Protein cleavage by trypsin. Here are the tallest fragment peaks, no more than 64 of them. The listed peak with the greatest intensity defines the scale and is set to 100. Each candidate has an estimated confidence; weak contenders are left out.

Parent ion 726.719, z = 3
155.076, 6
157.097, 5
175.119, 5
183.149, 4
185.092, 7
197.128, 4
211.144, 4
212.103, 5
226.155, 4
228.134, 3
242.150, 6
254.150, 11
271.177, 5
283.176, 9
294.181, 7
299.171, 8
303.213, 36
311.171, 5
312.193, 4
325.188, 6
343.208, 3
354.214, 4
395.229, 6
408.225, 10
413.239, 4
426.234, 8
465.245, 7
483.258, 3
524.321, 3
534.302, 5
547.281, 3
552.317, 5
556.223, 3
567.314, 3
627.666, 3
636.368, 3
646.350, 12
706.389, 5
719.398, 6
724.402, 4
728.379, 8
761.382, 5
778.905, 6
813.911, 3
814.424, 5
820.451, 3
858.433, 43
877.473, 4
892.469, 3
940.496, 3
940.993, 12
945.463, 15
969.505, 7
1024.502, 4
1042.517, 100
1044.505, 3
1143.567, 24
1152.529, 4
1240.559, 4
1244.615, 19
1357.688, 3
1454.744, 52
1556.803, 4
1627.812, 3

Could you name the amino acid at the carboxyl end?
R (arginine).

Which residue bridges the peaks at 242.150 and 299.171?
Observed difference: 57.021. Matching residue: glycine (G). Residue mass: 57.021.

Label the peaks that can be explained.
mz,ion
157.097,GV internal
175.119,y1+
183.149,PL-CO internal
185.092,PS internal
211.144,PL internal
212.103,GPG internal
228.134,GVA internal
242.150,b3+
254.150,PGV internal
271.177,a4+
294.181,TPL-H2O internal
299.171,b4+
303.213,y2+
311.171,GPGV internal
312.193,TPL internal
325.188,LGPG internal
413.239,TPLT internal
426.234,PGVAT internal
524.321,a7+
534.302,b7-H2O+
547.281,y4+
552.317,b7+
556.223,PDVED internal
646.350,y5+
706.389,b9-H2O+
724.402,b9+
761.382,y6+
813.911,y15++
858.433,y7+
940.496,y18++
945.463,y8+
1024.502,y9-H2O+
1042.517,y9+
1143.567,y10+
1244.615,y11+
1357.688,y12+
1454.744,y13+

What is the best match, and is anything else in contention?
GALGPGVATPLTTPSPDVEDKR
Confidence: confident, 99%

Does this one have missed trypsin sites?
1 left uncut: after K21.

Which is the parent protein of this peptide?
PH domain-containing protein (SMACR_06313, A0A8S9A2Y7), residues 415 to 436.

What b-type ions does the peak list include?
b3, b4, b7 and b9.

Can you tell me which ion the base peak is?
At m/z 1042.517 the ion is y9+, which denotes the last 9 residues (PSPDVEDKR), charge 1+.